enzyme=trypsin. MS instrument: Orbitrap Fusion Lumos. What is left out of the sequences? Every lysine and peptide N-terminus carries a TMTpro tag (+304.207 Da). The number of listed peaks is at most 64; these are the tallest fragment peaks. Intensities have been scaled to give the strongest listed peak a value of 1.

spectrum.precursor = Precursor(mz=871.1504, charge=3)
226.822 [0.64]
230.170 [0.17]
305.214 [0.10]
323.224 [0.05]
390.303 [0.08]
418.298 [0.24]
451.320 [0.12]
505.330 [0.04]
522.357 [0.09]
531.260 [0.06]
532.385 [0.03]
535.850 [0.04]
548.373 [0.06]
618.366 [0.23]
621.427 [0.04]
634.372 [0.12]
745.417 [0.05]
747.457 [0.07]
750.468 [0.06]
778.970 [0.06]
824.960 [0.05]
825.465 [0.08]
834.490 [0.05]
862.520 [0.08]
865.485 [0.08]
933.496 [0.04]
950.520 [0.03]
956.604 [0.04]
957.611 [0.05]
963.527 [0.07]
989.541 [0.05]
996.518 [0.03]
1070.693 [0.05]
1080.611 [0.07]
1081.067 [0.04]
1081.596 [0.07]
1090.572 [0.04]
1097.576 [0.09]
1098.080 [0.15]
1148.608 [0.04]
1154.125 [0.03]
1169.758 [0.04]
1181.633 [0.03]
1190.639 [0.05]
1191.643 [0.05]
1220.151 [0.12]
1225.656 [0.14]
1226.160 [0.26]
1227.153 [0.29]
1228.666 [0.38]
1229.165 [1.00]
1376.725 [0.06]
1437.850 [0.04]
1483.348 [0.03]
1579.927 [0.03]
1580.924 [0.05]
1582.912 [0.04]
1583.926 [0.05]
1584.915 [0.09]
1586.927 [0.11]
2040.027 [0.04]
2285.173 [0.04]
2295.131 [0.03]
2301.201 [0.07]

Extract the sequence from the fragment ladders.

With a charge of 3+, the precursor at m/z 871.1504 amounts to 2610.429 Da as a neutral molecule.

From a start of water plus a proton (19.018), the y ions read from the C-terminal end:
y1 451.320: +432.302 = K(+304.21)
y2 522.357: +71.037 = A
y3 621.427: +99.070 = V
y4 750.468: +129.041 = E
y5 865.485: +115.017 = D
From the end of the y ladder to the whole peptide (MH+): 1745.95 = a gap, left open

For the b series, read from the N-terminus and start from a proton (1.007):
b1 418.298: +417.291 = L/I with the terminal +304.21
b2 505.330: +87.032 = S
b3 634.372: +129.042 = E
b4 747.457: +113.085 = L/I
b5 834.490: +87.033 = S
b6 963.527: +129.037 = E
b8 1148.608: +185.081 = a gap, perhaps A + N, or G + Q
b10 1376.725: +228.117 = a gap, perhaps D + L/I, or E + V

Given the precursor mass, the b ion at 1376.725 and the y ion at 865.485 break bonds that are 370.23 apart: a gap, left open

Result: LSELSE[185.081][228.117][370.23]DEVAK, incomplete where a mass is shown. L = Leu or Ile.

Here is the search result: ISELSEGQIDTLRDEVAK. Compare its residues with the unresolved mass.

The gap of 185.081 is GQ, calculated 185.080.
The gap of 228.117 is ID, calculated 228.111.
The gap of 370.23 is TLR, calculated 370.233.
Its calculated mass is 2610.436 Da, and the precursor gives 2610.429.

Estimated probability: 0.99
Fragment annotation:
ion	m/z
cleaved tag	305.21
a1	390.30
b1	418.30
y1	451.32
b2	505.33
y2	522.36
y8 2+	618.37
y3	621.43
b3	634.37
b4	747.46
y4	750.47
y12 2+	824.96
y12 2+ 13C	825.47
b5	834.49
y5	865.49
b6	963.53
y15 2+	989.54
b17 2+	1081.07
y17 2+	1097.58
y17 2+ 13C	1098.08
b8	1148.61
b10	1376.73